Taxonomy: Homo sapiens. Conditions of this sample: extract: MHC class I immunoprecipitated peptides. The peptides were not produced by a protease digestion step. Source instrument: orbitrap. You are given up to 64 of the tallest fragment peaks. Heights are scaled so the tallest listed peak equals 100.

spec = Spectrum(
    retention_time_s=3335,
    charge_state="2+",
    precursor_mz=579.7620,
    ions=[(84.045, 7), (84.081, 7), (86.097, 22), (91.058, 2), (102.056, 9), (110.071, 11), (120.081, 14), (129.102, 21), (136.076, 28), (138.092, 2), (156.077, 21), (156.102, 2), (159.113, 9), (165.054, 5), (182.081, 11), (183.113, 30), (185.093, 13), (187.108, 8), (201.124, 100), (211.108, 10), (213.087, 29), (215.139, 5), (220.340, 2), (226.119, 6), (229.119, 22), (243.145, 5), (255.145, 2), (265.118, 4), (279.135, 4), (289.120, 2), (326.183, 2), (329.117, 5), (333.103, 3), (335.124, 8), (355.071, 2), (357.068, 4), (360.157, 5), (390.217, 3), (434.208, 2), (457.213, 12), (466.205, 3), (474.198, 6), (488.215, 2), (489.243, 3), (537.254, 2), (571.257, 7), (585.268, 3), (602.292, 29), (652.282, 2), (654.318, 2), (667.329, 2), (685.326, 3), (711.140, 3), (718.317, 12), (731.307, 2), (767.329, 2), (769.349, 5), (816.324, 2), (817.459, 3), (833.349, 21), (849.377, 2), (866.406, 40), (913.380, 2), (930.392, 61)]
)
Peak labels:
m/z 84.045: Imm-E-H2O
m/z 84.081: Imm-K-NH3
m/z 102.056: a1
m/z 120.081: Imm-F
m/z 136.076: Imm-Y
m/z 182.081: y1
m/z 185.093: int(PD-CO)
m/z 201.124: a2
m/z 211.108: b2-H2O
m/z 213.087: int(PD)
m/z 229.119: b2
m/z 243.145: int(NK)
m/z 265.118: y2-CH4SO
m/z 329.117: y2
m/z 360.157: int(PDF)
m/z 390.217: int(FNK)
m/z 457.213: y3
m/z 474.198: int(PDFN)
m/z 571.257: y4
m/z 602.292: int(PDFNK)
m/z 718.317: y5
m/z 769.349: y6-CH4SO
m/z 816.324: y6-NH3
m/z 833.349: y6
m/z 866.406: y7-CH4SO
m/z 913.380: y7-NH3
m/z 930.392: y7
Peptide call: EVPDFNKM[Oxidation]Y
Probability: 0.99
Alternatives: none
Formula: C52H75N11O17S | Mass error: +2.7 ppm | Intensity explained: 69% | Bond coverage: 7 of 8 | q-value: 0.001 | Protein: Thioredoxin-like protein 4A (TXNL4A, P83876) | Species: Homo sapiens | Measured neutral mass: 1157.509 Da